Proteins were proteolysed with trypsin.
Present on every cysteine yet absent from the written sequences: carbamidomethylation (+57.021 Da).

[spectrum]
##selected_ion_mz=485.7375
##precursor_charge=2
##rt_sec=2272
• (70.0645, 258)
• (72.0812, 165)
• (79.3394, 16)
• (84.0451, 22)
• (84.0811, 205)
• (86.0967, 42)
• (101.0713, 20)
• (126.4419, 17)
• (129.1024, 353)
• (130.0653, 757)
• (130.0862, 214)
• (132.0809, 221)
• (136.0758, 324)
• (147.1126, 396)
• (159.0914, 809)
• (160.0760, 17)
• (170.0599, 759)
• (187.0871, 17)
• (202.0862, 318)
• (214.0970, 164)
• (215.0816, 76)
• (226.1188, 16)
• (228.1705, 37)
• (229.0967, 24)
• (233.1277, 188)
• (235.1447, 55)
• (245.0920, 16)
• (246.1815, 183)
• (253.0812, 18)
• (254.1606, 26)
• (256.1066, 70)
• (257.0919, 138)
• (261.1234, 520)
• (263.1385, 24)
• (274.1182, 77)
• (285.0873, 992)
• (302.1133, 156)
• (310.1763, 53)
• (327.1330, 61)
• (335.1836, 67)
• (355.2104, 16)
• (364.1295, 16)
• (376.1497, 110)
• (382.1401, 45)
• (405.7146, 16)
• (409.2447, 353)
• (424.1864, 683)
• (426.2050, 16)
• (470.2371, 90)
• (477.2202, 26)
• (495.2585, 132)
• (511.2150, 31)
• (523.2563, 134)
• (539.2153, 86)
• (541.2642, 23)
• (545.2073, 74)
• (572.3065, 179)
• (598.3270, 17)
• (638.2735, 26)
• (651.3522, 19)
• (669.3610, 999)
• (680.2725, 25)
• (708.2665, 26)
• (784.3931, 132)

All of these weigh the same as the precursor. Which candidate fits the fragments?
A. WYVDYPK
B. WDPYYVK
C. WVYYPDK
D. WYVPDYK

Choice B, WDPYYVK. Matched b and y ions stand at 2 for A, 8 for B, 2 for C and 3 for D.

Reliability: almost certain, 99%
Matched peaks:
y1 147.1126
y2 246.1815
y3 409.2447
y4 572.3065
y5 669.3610
y5++ 335.1836
y6 784.3931
b2 302.1133
y1-H2O 129.1024
y1-NH3 130.0862
y2-H2O 228.1705
a2 274.1182
precursor-NH3++ 477.2202
internal DPY 376.1497
internal PYY 424.1864
internal YYV 426.2050
internal PYYV 523.2563
internal DPYY 539.2153
immonium P 70.0645
immonium V 72.0812
immonium K-NH3 84.0811
immonium Y 136.0758
immonium W 159.0914